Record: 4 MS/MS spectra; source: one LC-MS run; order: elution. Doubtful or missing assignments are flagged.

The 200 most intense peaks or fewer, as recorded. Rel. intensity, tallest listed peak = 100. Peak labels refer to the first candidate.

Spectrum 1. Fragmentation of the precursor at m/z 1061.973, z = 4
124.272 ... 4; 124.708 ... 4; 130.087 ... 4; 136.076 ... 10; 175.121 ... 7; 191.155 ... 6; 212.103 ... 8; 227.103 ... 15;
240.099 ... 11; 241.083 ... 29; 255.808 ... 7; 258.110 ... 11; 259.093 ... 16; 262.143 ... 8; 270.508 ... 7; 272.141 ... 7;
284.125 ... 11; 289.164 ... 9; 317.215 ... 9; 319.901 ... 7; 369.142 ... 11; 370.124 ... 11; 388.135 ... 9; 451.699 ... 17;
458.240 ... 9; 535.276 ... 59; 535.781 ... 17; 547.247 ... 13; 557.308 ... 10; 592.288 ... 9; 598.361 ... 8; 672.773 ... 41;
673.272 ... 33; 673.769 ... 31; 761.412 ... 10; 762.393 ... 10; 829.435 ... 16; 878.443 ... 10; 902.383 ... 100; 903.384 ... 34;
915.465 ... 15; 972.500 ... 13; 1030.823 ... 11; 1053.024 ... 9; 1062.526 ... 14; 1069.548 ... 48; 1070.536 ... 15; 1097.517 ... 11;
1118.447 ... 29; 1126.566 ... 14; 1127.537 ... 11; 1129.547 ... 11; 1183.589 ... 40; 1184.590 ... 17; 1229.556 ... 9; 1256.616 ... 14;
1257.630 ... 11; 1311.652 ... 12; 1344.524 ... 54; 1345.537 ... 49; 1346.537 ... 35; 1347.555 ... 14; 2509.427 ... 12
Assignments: 175.121 (y1 +R), 289.164 (y2 +N), 547.247 (y4 +EE), 902.383 (y7 +PEE), 451.699 (y7^2), 829.435 (b8), 272.141 (y2-NH3), 284.125 (internal PEG), 370.124 (internal EEE-H2O), 388.135 (internal EEE), 903.384 (y7 13C)
Leading candidate: LGSITEDLLGEQLEQELQEEEEEEQPEGC[+57.0215]PEEEENR isolated at M+1, 60%

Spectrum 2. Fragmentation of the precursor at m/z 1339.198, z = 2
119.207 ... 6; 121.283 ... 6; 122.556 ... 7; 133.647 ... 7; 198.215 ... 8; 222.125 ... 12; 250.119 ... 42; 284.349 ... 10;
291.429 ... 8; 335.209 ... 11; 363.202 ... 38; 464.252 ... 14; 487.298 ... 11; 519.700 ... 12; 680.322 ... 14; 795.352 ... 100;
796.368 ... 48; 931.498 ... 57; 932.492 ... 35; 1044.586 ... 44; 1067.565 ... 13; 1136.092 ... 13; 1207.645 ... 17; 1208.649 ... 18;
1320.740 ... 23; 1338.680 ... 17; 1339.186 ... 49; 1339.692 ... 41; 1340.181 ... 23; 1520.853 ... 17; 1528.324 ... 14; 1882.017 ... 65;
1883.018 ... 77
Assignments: 487.298 (y4), 931.498 (y9), 1044.586 (y10 +L), 1207.645 (y11 +Y), 1320.740 (y12 +L), 1520.853 (y14 +TV), 1882.017 (y17 +PTY), 1208.649 (y11 13C), 1883.018 (y17 13C)
Leading candidate: LHITSEDPTYTVLYLGNATTIQAR, 90%
Elemental formula: C119H189N31O39
Intensity explained: 38%

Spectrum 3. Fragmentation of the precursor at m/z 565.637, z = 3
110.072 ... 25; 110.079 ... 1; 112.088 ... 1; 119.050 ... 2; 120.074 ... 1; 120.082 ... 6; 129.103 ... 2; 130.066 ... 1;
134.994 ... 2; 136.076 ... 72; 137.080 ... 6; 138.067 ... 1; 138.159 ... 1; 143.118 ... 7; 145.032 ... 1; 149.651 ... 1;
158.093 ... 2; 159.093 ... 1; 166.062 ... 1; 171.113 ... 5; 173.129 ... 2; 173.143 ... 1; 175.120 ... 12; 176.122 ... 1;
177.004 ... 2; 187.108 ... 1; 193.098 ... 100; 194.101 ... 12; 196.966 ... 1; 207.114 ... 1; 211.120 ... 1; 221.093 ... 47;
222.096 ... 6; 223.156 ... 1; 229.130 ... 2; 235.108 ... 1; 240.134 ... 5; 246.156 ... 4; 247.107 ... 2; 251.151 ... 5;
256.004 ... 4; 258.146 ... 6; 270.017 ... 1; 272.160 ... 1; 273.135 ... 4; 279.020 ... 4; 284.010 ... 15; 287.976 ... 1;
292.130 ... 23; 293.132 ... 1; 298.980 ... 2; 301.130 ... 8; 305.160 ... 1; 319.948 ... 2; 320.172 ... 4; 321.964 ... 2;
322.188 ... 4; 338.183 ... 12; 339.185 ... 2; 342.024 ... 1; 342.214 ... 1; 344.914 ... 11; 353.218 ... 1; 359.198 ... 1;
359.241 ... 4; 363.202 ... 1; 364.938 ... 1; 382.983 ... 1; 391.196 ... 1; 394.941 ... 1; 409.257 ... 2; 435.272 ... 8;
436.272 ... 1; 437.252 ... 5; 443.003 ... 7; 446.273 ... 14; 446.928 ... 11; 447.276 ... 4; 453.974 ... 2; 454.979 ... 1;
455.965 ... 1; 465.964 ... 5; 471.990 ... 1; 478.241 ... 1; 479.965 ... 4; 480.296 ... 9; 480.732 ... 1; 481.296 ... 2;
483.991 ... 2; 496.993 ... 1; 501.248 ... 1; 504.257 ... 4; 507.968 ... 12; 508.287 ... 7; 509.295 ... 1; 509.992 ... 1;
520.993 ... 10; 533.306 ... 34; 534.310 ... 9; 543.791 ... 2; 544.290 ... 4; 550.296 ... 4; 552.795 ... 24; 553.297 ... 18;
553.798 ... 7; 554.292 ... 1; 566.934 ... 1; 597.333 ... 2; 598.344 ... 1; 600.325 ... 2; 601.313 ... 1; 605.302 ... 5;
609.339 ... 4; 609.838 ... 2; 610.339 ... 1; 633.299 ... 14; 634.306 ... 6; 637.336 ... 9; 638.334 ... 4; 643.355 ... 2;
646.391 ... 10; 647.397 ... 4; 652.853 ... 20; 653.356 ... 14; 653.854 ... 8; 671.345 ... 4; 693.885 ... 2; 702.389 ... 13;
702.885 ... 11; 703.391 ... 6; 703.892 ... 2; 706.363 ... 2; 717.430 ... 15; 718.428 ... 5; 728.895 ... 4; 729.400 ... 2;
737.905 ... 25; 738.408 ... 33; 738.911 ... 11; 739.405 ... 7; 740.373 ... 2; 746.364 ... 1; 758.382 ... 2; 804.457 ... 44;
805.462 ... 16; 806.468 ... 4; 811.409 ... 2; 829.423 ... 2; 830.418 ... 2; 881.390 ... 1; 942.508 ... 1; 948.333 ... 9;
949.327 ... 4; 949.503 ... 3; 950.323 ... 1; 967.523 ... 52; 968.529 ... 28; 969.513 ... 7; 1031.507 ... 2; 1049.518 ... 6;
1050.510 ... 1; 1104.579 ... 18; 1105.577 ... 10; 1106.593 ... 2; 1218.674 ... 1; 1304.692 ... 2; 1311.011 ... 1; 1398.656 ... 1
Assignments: 175.120 (y1 +R), 246.156 (y2 +A), 359.241 (y3 +L), 446.273 (y4 +S), 533.306 (y5 +S), 646.391 (y6 +L), 717.430 (y7 +A), 804.457 (y8 +S), 967.523 (y9 +Y), 1104.579 (y10 +H), 552.795 (y10^2), 609.339 (y11^2 +L), 1304.692 (y12 +S), 652.853 (y12^2), 702.389 (y13^2 +V), 737.905 (y14^2 +A), 221.093 (b2 +GY), 292.130 (b3 +A), 391.196 (b4 +V), 158.093 (y1-NH3), 229.130 (y2-NH3), 342.214 (y3-NH3), 543.791 (y10-H2O^2), 728.895 (y14-H2O^2), 480.732 (b9-H2O^2), 1031.507 (b10-H2O), 193.098 (a2), 363.202 (a4), 143.118 (internal AV-CO), 171.113 (internal AV), 187.108 (internal VS), 207.114 (internal YA-CO), 223.156 (internal LH-CO), 235.108 (internal YA), 240.134 (internal AVS-H2O), 251.151 (internal LH), 258.146 (internal AVS), 272.160 (internal SAL), 273.135 (internal HY-CO), 301.130 (internal HY), 320.172 (internal SLH-H2O), 338.183 (internal SLH), 437.252 (internal VSLH), 501.248 (internal SLHY), 110.072 (imm. H), 112.088 (imm. R-NH3), 136.076 (imm. Y), 137.080 (imm. Y 13C), 176.122 (y1 13C), 194.101 (a2 13C), 222.096 (b2 13C), 293.132 (b3 13C), 339.185 (internal SLH 13C), 447.276 (y4 13C), 534.310 (y5 13C), 553.297 (y10^2 13C), 553.798 (y10^2 13C2), 609.838 (y11^2 13C), 610.339 (y11^2 13C2), 647.397 (y6 13C), 653.356 (y12^2 13C), 653.854 (y12^2 13C2), 702.885 (y13^2 13C), 703.391 (y13^2 13C2), 703.892 (y13^2 13C3), 718.428 (y7 13C), 729.400 (y14-H2O^2 13C), 738.408 (y14^2 13C), 738.911 (y14^2 13C2), 805.462 (y8 13C), 806.468 (y8 13C2), 968.529 (y9 13C), 1105.577 (y10 13C)
Leading candidate: GYAVSLHYSALSSLAR, 99%
Elemental formula: C76H119N21O23
Intensity explained: 75%

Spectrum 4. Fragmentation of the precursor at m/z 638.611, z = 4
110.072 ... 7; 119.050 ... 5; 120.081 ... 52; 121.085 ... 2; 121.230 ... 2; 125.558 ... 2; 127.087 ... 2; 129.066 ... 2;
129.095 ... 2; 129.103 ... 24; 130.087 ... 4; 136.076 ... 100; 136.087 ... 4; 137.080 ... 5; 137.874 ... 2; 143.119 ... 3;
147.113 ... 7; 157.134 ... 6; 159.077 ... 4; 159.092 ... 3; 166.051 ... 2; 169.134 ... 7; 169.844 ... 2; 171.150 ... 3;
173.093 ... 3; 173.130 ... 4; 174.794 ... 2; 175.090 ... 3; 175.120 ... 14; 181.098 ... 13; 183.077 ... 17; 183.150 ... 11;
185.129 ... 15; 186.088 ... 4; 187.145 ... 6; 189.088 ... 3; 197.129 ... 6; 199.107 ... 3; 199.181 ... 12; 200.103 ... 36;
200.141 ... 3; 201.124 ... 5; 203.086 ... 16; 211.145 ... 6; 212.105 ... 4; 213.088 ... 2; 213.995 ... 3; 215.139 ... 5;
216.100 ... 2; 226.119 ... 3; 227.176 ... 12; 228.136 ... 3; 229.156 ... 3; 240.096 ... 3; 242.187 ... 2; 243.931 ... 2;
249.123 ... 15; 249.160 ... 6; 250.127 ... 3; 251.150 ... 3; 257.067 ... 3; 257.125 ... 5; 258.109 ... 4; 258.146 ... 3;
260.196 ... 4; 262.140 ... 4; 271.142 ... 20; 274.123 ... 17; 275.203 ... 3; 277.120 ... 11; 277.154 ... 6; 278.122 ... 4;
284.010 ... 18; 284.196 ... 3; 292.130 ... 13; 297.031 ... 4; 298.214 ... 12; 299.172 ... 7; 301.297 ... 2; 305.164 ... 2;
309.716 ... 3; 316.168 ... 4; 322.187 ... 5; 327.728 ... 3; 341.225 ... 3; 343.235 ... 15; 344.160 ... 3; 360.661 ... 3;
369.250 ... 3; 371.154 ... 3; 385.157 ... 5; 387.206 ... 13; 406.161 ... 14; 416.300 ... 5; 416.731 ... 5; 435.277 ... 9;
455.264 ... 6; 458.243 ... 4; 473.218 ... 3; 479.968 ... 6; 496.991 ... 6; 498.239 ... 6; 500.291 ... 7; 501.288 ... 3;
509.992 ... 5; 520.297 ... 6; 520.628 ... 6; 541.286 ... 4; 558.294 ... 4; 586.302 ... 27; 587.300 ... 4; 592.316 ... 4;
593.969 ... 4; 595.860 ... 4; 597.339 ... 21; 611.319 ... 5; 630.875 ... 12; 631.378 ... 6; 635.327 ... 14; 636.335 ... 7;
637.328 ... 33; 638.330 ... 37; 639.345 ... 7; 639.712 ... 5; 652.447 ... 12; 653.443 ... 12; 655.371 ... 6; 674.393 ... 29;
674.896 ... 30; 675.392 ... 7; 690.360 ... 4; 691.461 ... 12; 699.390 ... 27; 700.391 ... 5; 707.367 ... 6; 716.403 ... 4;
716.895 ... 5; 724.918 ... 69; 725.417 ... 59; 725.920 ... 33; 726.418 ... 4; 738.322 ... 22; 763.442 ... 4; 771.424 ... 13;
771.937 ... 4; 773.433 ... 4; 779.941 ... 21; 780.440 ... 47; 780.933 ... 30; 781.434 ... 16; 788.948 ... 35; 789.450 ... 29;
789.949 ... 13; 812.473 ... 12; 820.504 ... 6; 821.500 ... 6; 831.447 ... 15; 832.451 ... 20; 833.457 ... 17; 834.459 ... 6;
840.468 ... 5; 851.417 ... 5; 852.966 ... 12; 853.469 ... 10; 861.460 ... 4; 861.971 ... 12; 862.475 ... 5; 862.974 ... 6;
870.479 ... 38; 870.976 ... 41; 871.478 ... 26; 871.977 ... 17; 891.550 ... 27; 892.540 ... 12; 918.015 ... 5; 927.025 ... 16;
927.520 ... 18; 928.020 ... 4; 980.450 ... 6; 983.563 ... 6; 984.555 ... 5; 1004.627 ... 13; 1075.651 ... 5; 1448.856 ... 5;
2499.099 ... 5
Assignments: 147.113 (y1 +K), 260.196 (y2 +L), 416.300 (y3 +R), 691.461 (y5 +FK), 820.504 (y6 +E), 891.550 (y7 +A), 1004.627 (y8 +L), 1075.651 (y9 +A), 630.875 (y11^2 +AN), 674.393 (y12^2 +S), 724.918 (y13^2 +T), 788.948 (y14^2 +Q), 870.479 (y15^2 +Y), 927.025 (y16^2 +L), 983.563 (y17^2 +L), 200.103 (b2 +AQ), 271.142 (b3 +A), 473.218 (b5 +MA), 586.302 (b6 +L), 699.390 (b7 +L), 812.473 (b8 +L), 129.103 (y1-H2O), 130.087 (y1-NH3), 242.187 (y2-H2O), 200.141 (y3-NH3^2), 716.403 (y13-NH3^2), 779.941 (y14-H2O^2), 780.440 (y14-NH3^2), 861.460 (y15-H2O^2), 861.971 (y15-NH3^2), 918.015 (y16-H2O^2), 183.077 (b2-NH3), 385.157 (b4-NH3), 157.134 (internal AL-CO), 159.077 (internal SA), 175.090 (internal AM-CO), 185.129 (internal AL), 186.088 (internal AN), 189.088 (internal TS), 199.181 (internal LL-CO), 203.086 (internal AM), 227.176 (internal LL), 249.123 (internal EF-CO), 249.160 (internal LY-CO), 257.125 (internal ANA), 274.123 (internal AMA), 277.120 (internal EF), 277.154 (internal LY), 292.130 (internal YQ), 298.214 (internal ALL), 299.172 (internal NAL), 316.168 (internal MAL), 344.160 (internal SANA), 387.206 (internal AMAL), 120.081 (imm. F), 136.076 (imm. Y), 121.085 (imm. F 13C), 137.080 (imm. Y 13C), 250.127 (internal EF-CO 13C), 278.122 (internal EF 13C), 587.300 (b6 13C), 631.378 (y11^2 13C), 674.896 (y12^2 13C), 675.392 (y12^2 13C2), 700.391 (b7 13C), 725.417 (y13^2 13C), 725.920 (y13^2 13C2), 726.418 (y13^2 13C3), 789.450 (y14^2 13C), 789.949 (y14^2 13C2), 821.500 (y6 13C), 862.475 (y15-NH3^2 13C), 862.974 (y15-NH3^2 13C2), 870.976 (y15^2 13C), 871.478 (y15^2 13C2), 871.977 (y15^2 13C3), 927.520 (y16^2 13C), 928.020 (y16^2 13C2)
Leading candidate: AQAMALLLYQTSANALAEFKRLK, 99%
Elemental formula: C115H191N31O32S
Intensity explained: 63%

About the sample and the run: Material from Homo sapiens was analysed. Enzyme: trypsin. Fragmentation by HCD.